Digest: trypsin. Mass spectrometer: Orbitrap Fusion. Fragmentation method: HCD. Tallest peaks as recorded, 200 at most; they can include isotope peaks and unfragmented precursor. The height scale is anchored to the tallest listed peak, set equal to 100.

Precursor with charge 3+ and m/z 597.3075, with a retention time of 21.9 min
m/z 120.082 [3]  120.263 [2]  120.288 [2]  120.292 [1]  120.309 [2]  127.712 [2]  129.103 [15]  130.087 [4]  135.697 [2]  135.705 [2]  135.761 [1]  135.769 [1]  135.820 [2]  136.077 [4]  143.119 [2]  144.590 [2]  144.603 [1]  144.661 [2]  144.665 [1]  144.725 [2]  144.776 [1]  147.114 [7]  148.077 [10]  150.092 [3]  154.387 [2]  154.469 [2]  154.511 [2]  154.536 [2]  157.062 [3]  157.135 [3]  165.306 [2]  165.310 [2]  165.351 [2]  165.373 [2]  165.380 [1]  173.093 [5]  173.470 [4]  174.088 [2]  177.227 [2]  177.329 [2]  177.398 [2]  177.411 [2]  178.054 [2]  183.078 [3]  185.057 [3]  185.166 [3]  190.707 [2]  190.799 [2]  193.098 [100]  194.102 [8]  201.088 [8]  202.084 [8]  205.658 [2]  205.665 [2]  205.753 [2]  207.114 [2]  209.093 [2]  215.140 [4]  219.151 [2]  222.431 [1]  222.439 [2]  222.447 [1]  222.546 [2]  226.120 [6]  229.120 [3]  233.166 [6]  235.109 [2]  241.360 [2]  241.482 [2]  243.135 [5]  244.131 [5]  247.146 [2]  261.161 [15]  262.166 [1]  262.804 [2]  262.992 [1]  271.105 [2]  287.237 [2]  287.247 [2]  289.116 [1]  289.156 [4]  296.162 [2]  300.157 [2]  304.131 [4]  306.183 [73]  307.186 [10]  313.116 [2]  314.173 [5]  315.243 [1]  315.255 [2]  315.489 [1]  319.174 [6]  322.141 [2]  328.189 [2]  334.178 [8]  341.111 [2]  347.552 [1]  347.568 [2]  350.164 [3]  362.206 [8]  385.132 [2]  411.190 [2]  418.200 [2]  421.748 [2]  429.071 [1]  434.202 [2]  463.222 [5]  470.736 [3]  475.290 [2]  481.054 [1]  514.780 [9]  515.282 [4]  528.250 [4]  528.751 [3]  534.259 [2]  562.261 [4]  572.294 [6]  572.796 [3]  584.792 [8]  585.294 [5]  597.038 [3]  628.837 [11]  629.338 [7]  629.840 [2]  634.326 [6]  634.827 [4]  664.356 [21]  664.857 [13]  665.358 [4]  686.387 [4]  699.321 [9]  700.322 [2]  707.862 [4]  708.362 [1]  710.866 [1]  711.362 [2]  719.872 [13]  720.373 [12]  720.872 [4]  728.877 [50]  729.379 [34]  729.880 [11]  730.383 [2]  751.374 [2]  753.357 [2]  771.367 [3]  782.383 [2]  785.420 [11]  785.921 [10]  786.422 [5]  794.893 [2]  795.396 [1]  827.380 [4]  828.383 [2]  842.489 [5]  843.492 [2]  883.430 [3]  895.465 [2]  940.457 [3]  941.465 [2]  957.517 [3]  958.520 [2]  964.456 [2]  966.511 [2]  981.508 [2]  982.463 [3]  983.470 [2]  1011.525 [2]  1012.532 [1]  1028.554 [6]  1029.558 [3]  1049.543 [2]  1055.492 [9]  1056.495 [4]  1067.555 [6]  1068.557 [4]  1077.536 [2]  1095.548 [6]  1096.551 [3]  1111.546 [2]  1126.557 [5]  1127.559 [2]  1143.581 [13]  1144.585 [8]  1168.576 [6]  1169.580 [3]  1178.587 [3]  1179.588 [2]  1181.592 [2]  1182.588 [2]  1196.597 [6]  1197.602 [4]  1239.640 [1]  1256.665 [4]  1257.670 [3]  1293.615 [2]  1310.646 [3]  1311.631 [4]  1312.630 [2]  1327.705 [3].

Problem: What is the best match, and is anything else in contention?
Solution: (+57.02)-YIEALDADRPNLTNK
Conf.: probable

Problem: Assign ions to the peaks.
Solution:
- y1, 147.114
- y2, 261.161
- y3, 362.206
- y4, 475.290
- y6, 686.387
- y7, 842.489
- y7²⁺, 421.748
- y8, 957.517
- y9, 1028.554
- y9²⁺, 514.780
- y10, 1143.581
- y10²⁺, 572.294
- y11, 1256.665
- y11²⁺, 628.837
- y12, 1327.705
- y12²⁺, 664.356
- y13²⁺, 728.877
- y14²⁺, 785.420
- b2, 334.178
- b3, 463.222
- b4, 534.259
- y1-H2O, 129.103
- y1-NH3, 130.087
- y2-NH3, 244.131
- y3-NH3²⁺, 173.093
- y9-NH3, 1011.525
- y10-NH3, 1126.557
- y11-NH3, 1239.640
- y13-H2O²⁺, 719.872
- a1, 193.098
- a2, 306.183
- precursor²⁺, 895.465
- internal-EA-H2O, 183.078
- internal-EA, 201.088
- internal-LT, 215.140
- internal-LD, 229.120
- internal-IE, 243.135
- internal-IEA-H2O, 296.162
- internal-ALD, 300.157
- internal-IEA, 314.173
- immonium Y, 136.077
- a1 isotope, 194.102
- y2 isotope, 262.166
- a2 isotope, 307.186
- y9²⁺ isotope, 515.282
- y10²⁺ isotope, 572.796
- y11²⁺ isotope, 629.338
- y11²⁺ 2nd isotope, 629.840
- y12²⁺ isotope, 664.857
- y12²⁺ 2nd isotope, 665.358
- y13-H2O²⁺ isotope, 720.373
- y13-H2O²⁺ 2nd isotope, 720.872
- y13²⁺ isotope, 729.379
- y13²⁺ 2nd isotope, 729.880
- y13²⁺ 3rd isotope, 730.383
- y14²⁺ isotope, 785.921
- y14²⁺ 2nd isotope, 786.422
- y7 isotope, 843.492
- y8 isotope, 958.520
- y9-NH3 isotope, 1012.532
- y9 isotope, 1029.558
- y10-NH3 isotope, 1127.559
- y10 isotope, 1144.585
- y11 isotope, 1257.670

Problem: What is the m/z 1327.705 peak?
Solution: m/z 1327.705, ion y12, the last 12 residues (ALDADRPNLTNK), charge 1+.